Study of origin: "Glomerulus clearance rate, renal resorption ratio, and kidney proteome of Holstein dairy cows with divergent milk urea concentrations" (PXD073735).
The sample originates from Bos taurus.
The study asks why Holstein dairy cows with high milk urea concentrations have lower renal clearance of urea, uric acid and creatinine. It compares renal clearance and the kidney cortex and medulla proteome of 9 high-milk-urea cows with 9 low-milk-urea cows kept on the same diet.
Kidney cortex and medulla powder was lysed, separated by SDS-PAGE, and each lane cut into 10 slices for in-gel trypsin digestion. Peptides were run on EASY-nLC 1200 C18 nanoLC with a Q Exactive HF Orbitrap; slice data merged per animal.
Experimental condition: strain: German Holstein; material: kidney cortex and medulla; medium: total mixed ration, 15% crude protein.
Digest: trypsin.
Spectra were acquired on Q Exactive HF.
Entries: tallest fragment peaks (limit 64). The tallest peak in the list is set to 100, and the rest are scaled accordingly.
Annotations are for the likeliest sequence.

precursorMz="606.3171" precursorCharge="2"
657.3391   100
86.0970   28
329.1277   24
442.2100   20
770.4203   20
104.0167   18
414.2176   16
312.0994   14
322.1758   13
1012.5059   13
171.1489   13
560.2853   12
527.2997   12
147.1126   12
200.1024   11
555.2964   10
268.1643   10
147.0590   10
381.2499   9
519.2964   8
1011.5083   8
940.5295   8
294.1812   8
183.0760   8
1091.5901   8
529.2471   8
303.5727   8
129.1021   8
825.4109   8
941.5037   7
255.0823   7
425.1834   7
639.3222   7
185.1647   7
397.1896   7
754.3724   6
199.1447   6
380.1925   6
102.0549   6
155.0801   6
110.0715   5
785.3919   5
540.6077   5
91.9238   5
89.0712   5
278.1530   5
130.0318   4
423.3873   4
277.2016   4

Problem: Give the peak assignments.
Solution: 147.1126 = y1 +K; 278.1530 = y2 +M; 560.2853 = y5 +PGQ; 657.3391 = y6 +P; 770.4203 = y7 +L; 940.5295 = y9 +GL; 519.2964 = y10^2 +P; 329.1277 = b3 +C[+71.0371]PG; 442.2100 = b4 +L; 555.2964 = b5 +L; 129.1021 = y1-H2O; 147.0590 = a1; 414.2176 = a4; 527.2997 = a5; 155.0801 = int(PG); 268.1643 = int(PGL); 380.1925 = int(PPGQ); 381.2499 = int(PGLL); 86.0970 = L/I immonium

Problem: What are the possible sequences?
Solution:
- C[+71.0371]PGLLPPGQMK	0.99

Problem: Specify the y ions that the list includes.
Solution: y1, y2, y5, y6, y7, y9 and y10.